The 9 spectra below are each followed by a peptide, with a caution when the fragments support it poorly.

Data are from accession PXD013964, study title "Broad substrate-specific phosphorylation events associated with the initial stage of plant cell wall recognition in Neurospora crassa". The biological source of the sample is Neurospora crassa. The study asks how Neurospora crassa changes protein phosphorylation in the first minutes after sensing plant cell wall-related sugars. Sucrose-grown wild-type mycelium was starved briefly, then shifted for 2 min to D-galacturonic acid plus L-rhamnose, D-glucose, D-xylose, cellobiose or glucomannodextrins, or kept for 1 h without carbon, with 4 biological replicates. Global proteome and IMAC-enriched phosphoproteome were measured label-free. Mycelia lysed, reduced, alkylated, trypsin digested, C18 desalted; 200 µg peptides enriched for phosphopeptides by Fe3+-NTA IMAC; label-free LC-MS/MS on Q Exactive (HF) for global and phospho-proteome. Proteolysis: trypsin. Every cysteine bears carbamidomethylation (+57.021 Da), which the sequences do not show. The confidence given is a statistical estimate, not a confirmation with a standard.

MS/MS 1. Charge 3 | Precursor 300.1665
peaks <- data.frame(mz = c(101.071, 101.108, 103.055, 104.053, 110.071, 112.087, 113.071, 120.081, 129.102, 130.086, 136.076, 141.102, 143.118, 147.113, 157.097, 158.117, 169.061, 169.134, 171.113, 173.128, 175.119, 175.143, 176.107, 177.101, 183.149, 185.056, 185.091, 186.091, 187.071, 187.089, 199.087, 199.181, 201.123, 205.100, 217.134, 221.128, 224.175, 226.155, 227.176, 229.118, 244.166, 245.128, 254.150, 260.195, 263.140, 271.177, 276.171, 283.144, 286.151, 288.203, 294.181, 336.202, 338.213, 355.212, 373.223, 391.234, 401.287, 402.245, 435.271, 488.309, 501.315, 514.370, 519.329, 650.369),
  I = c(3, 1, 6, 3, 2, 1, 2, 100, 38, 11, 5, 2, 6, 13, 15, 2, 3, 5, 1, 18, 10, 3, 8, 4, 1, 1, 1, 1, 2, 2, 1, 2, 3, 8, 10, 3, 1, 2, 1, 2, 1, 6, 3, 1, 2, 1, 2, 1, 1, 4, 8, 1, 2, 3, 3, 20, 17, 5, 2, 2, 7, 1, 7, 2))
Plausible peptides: {"FTMKPFK": "secure, 99%"}
Calculated mass: 897.4782 Da; Measured neutral mass: 897.478 Da; Residues the ladder does not order: F1-T2
Identified fragments:
101.108	K immonium
104.053	M immonium
120.081	F immonium
129.102	y(1)-H2O
130.086	y(1)-NH3
147.113	y(1)
217.134	int PF-CO
221.128	a(2)
226.155	int KP
245.128	int PF
276.171	y(2)-H2O
294.181	y(2)
373.223	y(3)-H2O
391.234	y(3)
501.315	y(4)-H2O
519.329	y(4)
650.369	y(5)

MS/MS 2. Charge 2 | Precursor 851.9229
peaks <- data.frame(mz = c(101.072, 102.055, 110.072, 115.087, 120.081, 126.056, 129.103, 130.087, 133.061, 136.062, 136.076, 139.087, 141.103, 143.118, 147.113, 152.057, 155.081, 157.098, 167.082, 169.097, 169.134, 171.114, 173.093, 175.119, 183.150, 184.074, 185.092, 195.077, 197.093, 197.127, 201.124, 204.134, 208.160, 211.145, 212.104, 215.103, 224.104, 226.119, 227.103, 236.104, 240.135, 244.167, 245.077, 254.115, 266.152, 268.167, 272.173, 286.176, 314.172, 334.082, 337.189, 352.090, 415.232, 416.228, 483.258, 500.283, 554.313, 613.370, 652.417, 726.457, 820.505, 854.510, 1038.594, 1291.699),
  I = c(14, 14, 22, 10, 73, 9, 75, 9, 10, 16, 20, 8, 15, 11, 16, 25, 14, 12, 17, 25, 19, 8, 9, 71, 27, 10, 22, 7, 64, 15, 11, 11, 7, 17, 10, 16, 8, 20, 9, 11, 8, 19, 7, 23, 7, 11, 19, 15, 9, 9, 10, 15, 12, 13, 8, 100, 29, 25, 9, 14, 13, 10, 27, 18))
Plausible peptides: {"[Acetyl]-TAVPSS[Phospho]PSQLLPLDR": "probable, 95%", "[Acetyl]-TAVPS[Phospho]SPSQLLPLDR": "outside chance, 5%"}
Calculated mass: 1701.8339 Da; Measured neutral mass: 1701.831 Da; Residues the ladder does not order: T1-A2, P4-S6, P7-S8, P12-D14
Identified fragments (top candidate):
101.072	Q immonium
175.119	y(1)
197.093	b(2)-H2O
215.103	b(2)
268.167	int AVP
286.176	a(3)
314.172	b(3)
334.082	int PSS[Phospho]-H2O
352.090	int PSS[Phospho]
483.258	y(4)-NH3
500.283	y(4)
554.313	y(10)-H3PO4 2+
613.370	y(5)
726.457	y(6)
854.510	y(7)
1038.594	y(9)
1291.699	y(12)-H3PO4

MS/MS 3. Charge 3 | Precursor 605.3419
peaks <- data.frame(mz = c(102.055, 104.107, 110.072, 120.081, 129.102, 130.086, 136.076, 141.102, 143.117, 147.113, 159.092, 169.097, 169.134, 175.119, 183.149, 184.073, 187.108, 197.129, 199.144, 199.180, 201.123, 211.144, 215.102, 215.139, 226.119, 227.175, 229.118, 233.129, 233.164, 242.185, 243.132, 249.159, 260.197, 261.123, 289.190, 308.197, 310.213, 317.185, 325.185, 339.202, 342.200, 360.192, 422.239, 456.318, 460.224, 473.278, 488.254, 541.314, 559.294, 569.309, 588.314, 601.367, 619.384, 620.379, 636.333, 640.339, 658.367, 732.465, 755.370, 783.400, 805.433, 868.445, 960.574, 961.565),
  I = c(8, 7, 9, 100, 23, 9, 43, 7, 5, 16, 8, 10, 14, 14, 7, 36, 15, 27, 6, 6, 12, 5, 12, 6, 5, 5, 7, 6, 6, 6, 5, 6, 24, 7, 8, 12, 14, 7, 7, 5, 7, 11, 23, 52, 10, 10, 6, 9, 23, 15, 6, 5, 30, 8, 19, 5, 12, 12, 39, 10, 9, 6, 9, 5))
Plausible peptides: {"VDPPLNFADLLYPVIK": "secure, 99%"}
Calculated mass: 1813.0026 Da; Measured neutral mass: 1813.004 Da; Residues the ladder does not order: V1-D2, P3-N6, D9-L10, P13-V14
Identified fragments:
120.081	F immonium
129.102	y(1)-H2O
130.086	y(1)-NH3
136.076	Y immonium
147.113	y(1)
169.134	int PV-CO
183.149	int PL-CO
187.108	a(2)
197.129	int PV
199.180	int LL-CO
201.123	int DL-CO
211.144	int PL
215.102	b(2)
227.175	int LL
229.118	int DL
233.129	int YP-CO
242.185	y(2)-H2O
260.197	y(2)
261.123	int YP
308.197	int PPL
310.213	int PVI
325.185	int PLN
342.200	int DLL
360.192	int YPV
422.239	int PPLN
456.318	y(4)
473.278	int LYPV
569.309	int PPLNF
619.384	y(5)
636.333	b(6)
732.465	y(6)
783.400	b(7)
960.574	y(8)

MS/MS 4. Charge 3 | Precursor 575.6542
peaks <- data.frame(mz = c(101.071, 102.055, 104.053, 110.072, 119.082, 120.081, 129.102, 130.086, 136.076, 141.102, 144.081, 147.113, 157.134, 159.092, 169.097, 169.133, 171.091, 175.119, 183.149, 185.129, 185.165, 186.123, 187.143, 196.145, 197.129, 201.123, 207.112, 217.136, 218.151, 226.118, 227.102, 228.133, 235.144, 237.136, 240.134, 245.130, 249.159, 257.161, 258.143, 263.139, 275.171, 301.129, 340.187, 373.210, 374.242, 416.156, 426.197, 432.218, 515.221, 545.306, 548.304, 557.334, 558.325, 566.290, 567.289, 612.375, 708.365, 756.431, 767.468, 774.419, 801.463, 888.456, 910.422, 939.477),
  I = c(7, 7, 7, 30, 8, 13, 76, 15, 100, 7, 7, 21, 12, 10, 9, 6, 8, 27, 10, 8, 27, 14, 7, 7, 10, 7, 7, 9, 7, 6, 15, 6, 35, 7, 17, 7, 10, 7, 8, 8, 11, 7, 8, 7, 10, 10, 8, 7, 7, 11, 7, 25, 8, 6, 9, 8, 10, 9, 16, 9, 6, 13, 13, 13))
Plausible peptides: {"[Gln->pyro-Glu]-QKDALYAGKPLPEIAK": "probable, 90%"}
Calculated mass: 1723.9509 Da; Measured neutral mass: 1723.941 Da; Residues the ladder does not order: Q1-K2, D3-A4, L5-K9, P10-L11, P12-I14
Identified fragments:
101.071	Q immonium
102.055	E immonium
129.102	y(1)-H2O
130.086	y(1)-NH3
136.076	Y immonium
147.113	y(1)
201.123	y(2)-NH3
218.151	y(2)
240.134	b(2)
257.161	int AGK
340.187	int LPE
426.197	b(4)
557.334	y(5)
767.468	y(7)

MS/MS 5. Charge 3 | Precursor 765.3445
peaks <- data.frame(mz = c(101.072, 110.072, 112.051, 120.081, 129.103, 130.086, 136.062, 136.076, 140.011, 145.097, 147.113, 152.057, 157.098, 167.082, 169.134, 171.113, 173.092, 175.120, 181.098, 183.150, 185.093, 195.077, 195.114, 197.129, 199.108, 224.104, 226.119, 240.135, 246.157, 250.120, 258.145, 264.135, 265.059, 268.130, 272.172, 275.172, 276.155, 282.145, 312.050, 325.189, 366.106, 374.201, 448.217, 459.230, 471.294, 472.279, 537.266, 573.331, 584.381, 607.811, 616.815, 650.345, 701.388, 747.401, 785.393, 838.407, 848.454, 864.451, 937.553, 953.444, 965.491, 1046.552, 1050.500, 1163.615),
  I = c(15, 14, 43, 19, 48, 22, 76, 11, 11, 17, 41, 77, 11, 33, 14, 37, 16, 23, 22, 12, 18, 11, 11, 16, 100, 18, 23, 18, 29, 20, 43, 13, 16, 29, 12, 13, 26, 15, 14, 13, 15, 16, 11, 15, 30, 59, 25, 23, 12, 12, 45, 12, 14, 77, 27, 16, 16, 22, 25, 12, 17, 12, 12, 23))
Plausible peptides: {"ATNTGRTT[Phospho]PST[Phospho]PTTPLSSTSR": "outside chance, 35%", "ATNT[Phospho]GRTTPST[Phospho]PTTPLSSTSR": "outside chance, 10%", "ATNTGRTT[Phospho]PS[Phospho]TPTTPLSSTSR": "outside chance, 10%", "ATNTGRT[Phospho]TPST[Phospho]PTTPLSSTSR": "outside chance, 10%"}
Measured neutral mass: 2293.012 Da
Identified fragments (top candidate):
145.097	a(2)
173.092	b(2)
175.120	y(1)
374.201	y(7) 2+
537.266	y(5)
650.345	y(6)
747.401	y(7)
785.393	b(8)-H3PO4
848.454	y(8)
1046.552	y(10)

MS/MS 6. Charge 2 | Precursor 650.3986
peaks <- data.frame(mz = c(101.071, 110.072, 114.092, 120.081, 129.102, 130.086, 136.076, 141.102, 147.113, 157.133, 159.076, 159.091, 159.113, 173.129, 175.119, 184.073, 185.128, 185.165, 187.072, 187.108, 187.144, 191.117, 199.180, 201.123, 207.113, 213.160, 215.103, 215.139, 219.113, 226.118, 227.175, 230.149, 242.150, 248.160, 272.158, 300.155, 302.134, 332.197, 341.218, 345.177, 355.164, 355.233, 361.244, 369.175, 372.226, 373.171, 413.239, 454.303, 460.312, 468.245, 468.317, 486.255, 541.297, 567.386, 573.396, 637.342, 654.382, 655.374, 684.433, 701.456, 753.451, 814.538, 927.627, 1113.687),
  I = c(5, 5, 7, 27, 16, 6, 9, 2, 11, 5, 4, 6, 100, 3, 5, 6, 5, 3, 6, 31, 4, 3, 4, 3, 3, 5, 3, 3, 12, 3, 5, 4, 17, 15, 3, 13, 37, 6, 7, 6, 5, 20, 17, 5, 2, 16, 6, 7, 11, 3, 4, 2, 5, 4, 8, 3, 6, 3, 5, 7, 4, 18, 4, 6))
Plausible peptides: {"SVDAILQLVLTK": "secure, 99%"}
Calculated mass: 1298.7810 Da; Measured neutral mass: 1298.783 Da; Residues the ladder does not order: S1-V2
Identified fragments:
101.071	Q immonium
129.102	y(1)-H2O
130.086	y(1)-NH3
147.113	y(1)
157.133	int AI-CO
159.076	int DA-CO
159.113	a(2)
185.128	int AI
185.165	int LV-CO
187.072	int DA
187.108	b(2)
187.144	int LT-CO
199.180	int IL-CO
213.160	int LV
215.103	int VD
215.139	int LT
227.175	int IL
230.149	y(2)-H2O
242.150	int LQ
248.160	y(2)
300.155	int DAI
302.134	b(3)
341.218	int QLV
345.177	a(4)
355.164	b(4)-H2O
355.233	int ILQ
361.244	y(3)
373.171	b(4)
413.239	int DAIL
454.303	int LQLV
460.312	y(4)
468.245	b(5)-H2O
468.317	int ILQL
486.255	b(5)
573.396	y(5)
684.433	y(6)-NH3
701.456	y(6)
814.538	y(7)
927.627	y(8)
1113.687	y(10)

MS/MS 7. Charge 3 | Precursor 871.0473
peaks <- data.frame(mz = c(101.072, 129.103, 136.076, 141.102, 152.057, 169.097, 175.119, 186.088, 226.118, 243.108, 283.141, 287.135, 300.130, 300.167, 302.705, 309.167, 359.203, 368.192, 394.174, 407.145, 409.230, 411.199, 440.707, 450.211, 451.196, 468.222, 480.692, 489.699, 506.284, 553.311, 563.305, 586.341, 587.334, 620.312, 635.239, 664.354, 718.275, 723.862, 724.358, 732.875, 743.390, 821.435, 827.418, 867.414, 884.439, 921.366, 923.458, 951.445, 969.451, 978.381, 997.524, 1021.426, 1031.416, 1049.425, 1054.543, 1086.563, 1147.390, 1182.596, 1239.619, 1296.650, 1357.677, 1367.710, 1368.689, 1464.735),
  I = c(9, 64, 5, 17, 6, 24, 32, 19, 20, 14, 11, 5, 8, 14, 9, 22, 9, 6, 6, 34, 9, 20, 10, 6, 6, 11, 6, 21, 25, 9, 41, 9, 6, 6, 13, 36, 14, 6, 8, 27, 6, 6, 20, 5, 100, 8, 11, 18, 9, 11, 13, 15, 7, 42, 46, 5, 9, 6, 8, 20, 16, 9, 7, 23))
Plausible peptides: {"S[Phospho]RT[Phospho]PMTGQGAPAGGQGIGYTGPPHR": "probable, 95%"}
Calculated mass: 2610.1200 Da; Measured neutral mass: 2610.120 Da; Residues the ladder does not order: S1-A10, P11-A12, P23-H24
Identified fragments:
101.072	Q immonium
136.076	Y immonium
141.102	int AP-CO
169.097	int AP
175.119	y(1)
186.088	int GQ
226.118	int GAP
243.108	int GQG
283.141	int PAGG
287.135	int TGQ
300.130	int GGQG
407.145	b(3)-H3PO4
409.230	y(3)
411.199	int PAGGQ
468.222	int PAGGQG
489.699	b(9)-H3PO4 2+
506.284	y(4)
563.305	y(5)
620.312	y(12) 2+
635.239	b(5)-H3PO4
664.354	y(6)
723.862	y(15)-H2O 2+
724.358	y(15)-NH3 2+
732.875	y(15) 2+
827.418	y(7)
867.414	y(8)-NH3
884.439	y(8)
921.366	b(8)-H3PO4
978.381	b(9)-H3PO4
997.524	y(9)
1049.425	b(10)-H3PO4
1054.543	y(10)
1147.390	b(10)
1182.596	y(11)
1239.619	y(12)
1296.650	y(13)
1464.735	y(15)

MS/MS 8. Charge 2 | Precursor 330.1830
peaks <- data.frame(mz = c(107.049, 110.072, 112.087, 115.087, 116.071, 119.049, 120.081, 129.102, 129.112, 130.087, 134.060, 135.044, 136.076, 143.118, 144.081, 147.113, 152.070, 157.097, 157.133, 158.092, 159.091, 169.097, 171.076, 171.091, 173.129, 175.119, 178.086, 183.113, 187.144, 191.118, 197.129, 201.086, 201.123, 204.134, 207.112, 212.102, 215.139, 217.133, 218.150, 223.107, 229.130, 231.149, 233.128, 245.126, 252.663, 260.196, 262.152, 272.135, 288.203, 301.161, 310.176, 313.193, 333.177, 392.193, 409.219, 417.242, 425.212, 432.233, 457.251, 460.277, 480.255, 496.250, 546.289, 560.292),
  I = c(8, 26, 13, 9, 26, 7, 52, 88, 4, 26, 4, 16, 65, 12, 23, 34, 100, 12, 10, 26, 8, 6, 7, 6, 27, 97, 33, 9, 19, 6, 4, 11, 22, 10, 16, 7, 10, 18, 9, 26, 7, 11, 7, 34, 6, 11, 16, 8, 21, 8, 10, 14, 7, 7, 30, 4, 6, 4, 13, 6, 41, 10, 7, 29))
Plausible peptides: {"VAGMPGK": "probable, 90%"}
Calculated mass: 658.3472 Da; Measured neutral mass: 658.351 Da; Residues the ladder does not order: M4-P5
Identified fragments:
129.102	y(1)-H2O
130.087	y(1)-NH3
143.118	a(2)
147.113	y(1)
204.134	y(2)
245.126	y(5) 2+
272.135	y(6)-NH3 2+
432.233	y(4)
560.292	y(6)

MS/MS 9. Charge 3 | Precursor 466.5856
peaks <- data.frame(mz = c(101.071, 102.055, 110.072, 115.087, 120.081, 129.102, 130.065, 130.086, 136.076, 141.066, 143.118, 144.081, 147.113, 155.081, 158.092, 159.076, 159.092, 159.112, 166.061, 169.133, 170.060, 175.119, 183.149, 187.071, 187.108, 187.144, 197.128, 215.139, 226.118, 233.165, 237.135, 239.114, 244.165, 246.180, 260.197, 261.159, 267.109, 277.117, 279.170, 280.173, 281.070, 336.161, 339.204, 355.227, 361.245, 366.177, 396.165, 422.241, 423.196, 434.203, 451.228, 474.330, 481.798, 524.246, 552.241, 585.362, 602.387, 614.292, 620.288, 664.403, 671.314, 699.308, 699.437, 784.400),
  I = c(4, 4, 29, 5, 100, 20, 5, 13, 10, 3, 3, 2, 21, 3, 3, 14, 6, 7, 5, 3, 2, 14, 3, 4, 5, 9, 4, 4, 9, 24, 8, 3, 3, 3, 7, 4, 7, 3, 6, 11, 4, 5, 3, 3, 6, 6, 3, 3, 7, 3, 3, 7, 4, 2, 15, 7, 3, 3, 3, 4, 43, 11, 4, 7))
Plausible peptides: {"DAVHEFPQLTIK": "secure, 99%"}
Calculated mass: 1396.7351 Da; Measured neutral mass: 1396.735 Da; Residues the ladder does not order: D1-A2, V3-H4
Identified fragments:
101.071	Q immonium
102.055	E immonium
110.072	H immonium
120.081	F immonium
129.102	y(1)-H2O
130.086	y(1)-NH3
147.113	y(1)
159.076	a(2)
187.071	b(2)
187.144	int LT-CO
197.128	int LT-H2O
215.139	int LT
226.118	int PQ
237.135	int VH
239.114	int HE-CO
260.197	y(2)
267.109	int HE
277.117	int EF
339.204	int PQL
361.245	y(3)
366.177	int VHE
423.196	b(4)
474.330	y(4)
524.246	a(5)
552.241	b(5)
585.362	y(5)-NH3
602.387	y(5)
671.314	a(6)
699.308	b(6)
699.437	y(6)